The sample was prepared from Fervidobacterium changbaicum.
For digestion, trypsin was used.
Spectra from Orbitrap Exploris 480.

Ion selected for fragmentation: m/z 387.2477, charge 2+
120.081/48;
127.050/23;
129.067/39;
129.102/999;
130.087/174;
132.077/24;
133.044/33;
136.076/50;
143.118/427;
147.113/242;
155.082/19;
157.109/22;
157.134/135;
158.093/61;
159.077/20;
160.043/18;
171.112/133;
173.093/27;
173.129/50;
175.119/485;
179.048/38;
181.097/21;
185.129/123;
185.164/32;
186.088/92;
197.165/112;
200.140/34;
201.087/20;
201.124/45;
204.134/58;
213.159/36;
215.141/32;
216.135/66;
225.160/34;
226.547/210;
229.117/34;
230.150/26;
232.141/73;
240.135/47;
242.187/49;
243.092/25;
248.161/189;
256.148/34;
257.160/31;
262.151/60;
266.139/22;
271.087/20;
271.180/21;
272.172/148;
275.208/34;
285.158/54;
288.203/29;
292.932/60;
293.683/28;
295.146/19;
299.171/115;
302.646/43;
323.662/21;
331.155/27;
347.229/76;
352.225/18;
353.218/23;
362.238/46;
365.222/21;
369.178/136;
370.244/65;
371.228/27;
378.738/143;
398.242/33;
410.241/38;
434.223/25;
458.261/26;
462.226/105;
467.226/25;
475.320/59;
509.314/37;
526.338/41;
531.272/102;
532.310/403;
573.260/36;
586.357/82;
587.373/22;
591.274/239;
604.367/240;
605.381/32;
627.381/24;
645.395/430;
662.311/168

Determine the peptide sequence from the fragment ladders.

In neutral form, the 2+ precursor at m/z 387.2477 has a mass of 772.481 Da.

y ions: C-terminus first, starting mass water plus a proton (19.018):
y1 147.113: +128.095 = K
y2 248.161: +101.048 = T
y3 347.229: +99.068 = V
y5 532.310: +185.081 = tentatively A + N, or G + Q, order unknown
y6 645.395: +113.085 = L/I
The last y ion falls 128.09 short of MH+, which corresponds to K

From a start of one proton (1.007), the b ions read from the N-terminal end:
b2 242.187: +241.180 = tentatively K + L/I, order unknown
b? 526.338: +284.151 = tentatively Q + R, order unknown
b? 627.381: +101.043 = T
Going from the last b ion to the whole peptide (MH+ minus water): 128.10 = K

Partial sequence: KL[gap 185.081]VTK. L is written for L/I.

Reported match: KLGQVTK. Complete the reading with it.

Gap 185.081 -> GQ (185.080)
The peptide's calculated mass is 772.481 Da.

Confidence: highly likely
Fragment matches:
147.113,y1
248.161,y2
347.229,y3
532.310,y5
645.395,y6
242.187,b2
526.338,b5
627.381,b6
129.102,y1-H2O
130.087,y1-NH3
230.150,y2-H2O
458.261,y4-NH3
225.160,b2-NH3
410.241,b4-NH3
509.314,b5-NH3
378.738,parent-NH3++
285.158,int. GQV
299.171,int. LGQ
398.242,int. LGQV